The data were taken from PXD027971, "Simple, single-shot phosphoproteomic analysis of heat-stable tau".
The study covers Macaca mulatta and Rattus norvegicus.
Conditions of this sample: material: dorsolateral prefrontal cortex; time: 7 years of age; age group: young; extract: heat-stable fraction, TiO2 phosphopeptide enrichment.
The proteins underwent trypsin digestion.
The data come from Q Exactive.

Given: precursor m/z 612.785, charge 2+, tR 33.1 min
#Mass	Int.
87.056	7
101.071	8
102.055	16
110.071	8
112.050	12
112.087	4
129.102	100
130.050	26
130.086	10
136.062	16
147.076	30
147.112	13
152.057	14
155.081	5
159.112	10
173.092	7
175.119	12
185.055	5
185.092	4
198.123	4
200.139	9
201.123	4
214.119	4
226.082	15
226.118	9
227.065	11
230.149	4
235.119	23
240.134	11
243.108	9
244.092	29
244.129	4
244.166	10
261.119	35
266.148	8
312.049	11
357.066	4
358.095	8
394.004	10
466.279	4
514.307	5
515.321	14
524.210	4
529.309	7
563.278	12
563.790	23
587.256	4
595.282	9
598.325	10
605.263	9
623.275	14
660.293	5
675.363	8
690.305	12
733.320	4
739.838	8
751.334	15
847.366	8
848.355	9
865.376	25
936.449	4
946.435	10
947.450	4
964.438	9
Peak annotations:
- 147.076: y1 +Q
- 261.119: y2 +N
- 235.119: b2 +HP
- 524.210: b5 +SDS
- 623.275: b6 +V
- 751.334: b7 +Q
- 865.376: b8 +N
- 964.438: b9 +V
- 130.050: y1-NH3
- 243.108: y2-H2O
- 244.092: y2-NH3
- 605.263: b6-H2O
- 733.320: b7-H2O
- 847.366: b8-H2O
- 848.355: b8-NH3
- 946.435: b9-H2O
- 595.282: a6
- 936.449: a9
- 87.056: immonium N
- 101.071: immonium Q
- 110.071: immonium H
Sequence: HPSDSVQNVNQ - 0.99
Formula: C49H77N17O20; Theoretical neutral mass: 1223.5531 Da; Share of listed intensity explained: 38%; Backbone bonds with an ion: 7 of 10; Order not shown by the fragments: H1-P2, S3-S5